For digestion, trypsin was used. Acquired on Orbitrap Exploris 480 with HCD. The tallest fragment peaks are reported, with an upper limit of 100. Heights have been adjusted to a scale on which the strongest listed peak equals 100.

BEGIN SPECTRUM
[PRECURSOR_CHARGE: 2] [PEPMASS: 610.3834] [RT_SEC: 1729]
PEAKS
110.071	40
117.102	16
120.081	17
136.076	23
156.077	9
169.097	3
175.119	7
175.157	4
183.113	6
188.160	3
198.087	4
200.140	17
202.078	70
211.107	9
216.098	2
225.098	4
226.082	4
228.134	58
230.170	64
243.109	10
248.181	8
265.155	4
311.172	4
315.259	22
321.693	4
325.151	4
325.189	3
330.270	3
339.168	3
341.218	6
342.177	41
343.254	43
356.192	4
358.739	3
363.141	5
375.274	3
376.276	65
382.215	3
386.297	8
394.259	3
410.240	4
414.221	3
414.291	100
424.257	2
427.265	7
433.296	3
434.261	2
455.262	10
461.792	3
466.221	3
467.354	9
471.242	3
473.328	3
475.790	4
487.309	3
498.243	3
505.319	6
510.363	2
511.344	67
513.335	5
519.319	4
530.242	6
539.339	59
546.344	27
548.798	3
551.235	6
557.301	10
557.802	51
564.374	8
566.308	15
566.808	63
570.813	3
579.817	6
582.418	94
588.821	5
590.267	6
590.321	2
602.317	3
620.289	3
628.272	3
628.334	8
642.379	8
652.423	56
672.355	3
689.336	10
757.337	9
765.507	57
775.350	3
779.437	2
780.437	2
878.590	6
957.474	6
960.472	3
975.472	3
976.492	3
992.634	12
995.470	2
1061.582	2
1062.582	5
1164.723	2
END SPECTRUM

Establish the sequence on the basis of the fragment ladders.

In neutral form, the 2+ precursor at m/z 610.3834 has a mass of 1218.752 Da.

Here is the y series, read from the C-terminus and starting from water plus a proton (19.018):
y1 376.276: +357.258 = K(+229.16)
y2 539.339: +163.063 = Y
y3 652.423: +113.084 = L/I
y4 765.507: +113.084 = L/I
y5 878.590: +113.083 = L/I
y6 992.634: +114.044 = N
Delta (MH+ - last y): 227.13 = possibly A + R, or L/I + N, or Q + V (order not shown)

For the b series, read from the N-terminus and start from a proton (1.007):
b2 228.134: +227.127 = possibly A + R, or L/I + N, or Q + V (order not shown)
b3 342.177: +114.043 = N
b4 455.262: +113.085 = L/I

That gives {227.127}NLLLYK[TMT6plex]; these steps do not settle the rest. L = Leu or Ile.

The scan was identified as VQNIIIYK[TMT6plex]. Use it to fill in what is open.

VQ accounts for the 227.127 gap (calc. 227.127).
Total: 1218.754 Da calculated, 1218.752 Da from the precursor.

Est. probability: 99%
Fragment assignments:
* 136.076 = immonium Y
* 200.140 = a2
* 211.107 = b2-NH3
* 228.134 = b2
* 230.170 = cleaved tag
* 325.151 = b3-NH3
* 341.218 = internal NII
* 342.177 = b3
* 356.192 = internal QNI
* 376.276 = y1
* 427.265 = a4
* 455.262 = b4
* 539.339 = y2
* 652.423 = y3
* 765.507 = y4
* 878.590 = y5
* 992.634 = y6